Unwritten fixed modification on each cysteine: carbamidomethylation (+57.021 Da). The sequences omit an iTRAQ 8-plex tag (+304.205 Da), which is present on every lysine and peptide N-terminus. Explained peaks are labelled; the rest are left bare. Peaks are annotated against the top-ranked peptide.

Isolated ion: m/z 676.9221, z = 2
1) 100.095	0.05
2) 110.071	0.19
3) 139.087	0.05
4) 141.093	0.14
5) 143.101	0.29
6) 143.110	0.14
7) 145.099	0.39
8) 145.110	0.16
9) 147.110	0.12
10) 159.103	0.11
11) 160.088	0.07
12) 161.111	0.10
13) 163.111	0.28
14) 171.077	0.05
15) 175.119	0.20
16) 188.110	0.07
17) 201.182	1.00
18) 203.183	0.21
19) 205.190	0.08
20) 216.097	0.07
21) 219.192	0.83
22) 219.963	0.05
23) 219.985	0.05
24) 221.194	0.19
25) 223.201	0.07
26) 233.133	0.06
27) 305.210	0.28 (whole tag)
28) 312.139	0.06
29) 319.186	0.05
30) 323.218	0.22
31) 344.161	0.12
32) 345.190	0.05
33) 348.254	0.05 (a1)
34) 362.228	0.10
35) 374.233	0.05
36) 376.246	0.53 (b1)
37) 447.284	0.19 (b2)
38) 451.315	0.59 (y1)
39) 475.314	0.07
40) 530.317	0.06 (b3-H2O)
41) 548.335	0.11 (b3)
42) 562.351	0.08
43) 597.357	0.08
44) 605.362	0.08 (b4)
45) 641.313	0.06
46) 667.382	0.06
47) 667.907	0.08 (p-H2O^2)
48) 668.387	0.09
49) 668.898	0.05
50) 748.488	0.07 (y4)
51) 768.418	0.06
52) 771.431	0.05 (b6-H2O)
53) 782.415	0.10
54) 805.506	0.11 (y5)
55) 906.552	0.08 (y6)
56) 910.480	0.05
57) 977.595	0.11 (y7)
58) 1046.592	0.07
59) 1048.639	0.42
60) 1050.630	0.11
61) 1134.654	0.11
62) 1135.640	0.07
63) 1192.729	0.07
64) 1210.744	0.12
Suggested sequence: AATGPSIK - 0.98
PTMs: only the fixed ones; Formula: C46[13C]14H105N15[15N]2O17; Calculated mass: 1351.8285 Da; Precursor error: +0.9 ppm; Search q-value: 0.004; Termini: one end was not made by the enzyme; Residues whose order the peaks leave open: P5-I7

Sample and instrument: The sample derives from Penaeus vannamei. Sample details: material: hepatopancreas; treatment: white spot syndrome virus infection; time: 12 h post infection. The proteins underwent trypsin digestion. Mass spectrometer used: Q Exactive HF.